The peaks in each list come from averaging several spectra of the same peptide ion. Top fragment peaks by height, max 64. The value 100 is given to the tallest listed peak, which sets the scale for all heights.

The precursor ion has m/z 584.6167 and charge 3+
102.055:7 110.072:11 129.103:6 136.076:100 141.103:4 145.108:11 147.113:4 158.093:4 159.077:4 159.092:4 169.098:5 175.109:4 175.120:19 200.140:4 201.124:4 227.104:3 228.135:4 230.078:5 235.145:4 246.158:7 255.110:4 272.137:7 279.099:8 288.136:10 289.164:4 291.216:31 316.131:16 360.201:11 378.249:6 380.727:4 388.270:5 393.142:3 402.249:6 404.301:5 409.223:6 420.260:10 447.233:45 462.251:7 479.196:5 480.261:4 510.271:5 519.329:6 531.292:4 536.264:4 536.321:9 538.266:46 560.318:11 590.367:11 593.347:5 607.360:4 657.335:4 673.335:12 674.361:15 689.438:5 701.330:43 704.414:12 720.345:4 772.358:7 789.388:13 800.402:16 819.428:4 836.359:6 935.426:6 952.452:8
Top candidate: [iTRAQ4plex]-TYEYVYDNLSANR
ID confidence: almost certain, 99%
Modifications: an iTRAQ 4-plex tag on the N-terminus | Chemical formula: C75[13C]3H114N19[15N]O26 | Theoretical neutral mass: 1750.8284 Da | Cleavages seen: 12 of 12 | Order not fixed by the main ion series: none
Fragment ions:
y1 175.120
y2 289.164
y3 360.201
y4 447.233
y5 560.318
y6 674.361
y7 789.388
y8 952.452
b1 246.158
b2 409.223
b3 538.266
b4 701.330
b5 800.402
y1-NH3 158.093
y2-NH3 272.137
y6-NH3 657.335
y7-NH3 772.358
y8-NH3 935.426
a3 510.271
a4 673.335
int SA 159.077
int NL-CO 200.140
int LS 201.124
int NL 228.135
int DN 230.078
int YD 279.099
int YDN 393.142
imm. E 102.055
imm. Y 136.076
cleaved tag 145.108

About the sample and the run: The sample comes from Plasmodium falciparum. Fragmentation = HCD.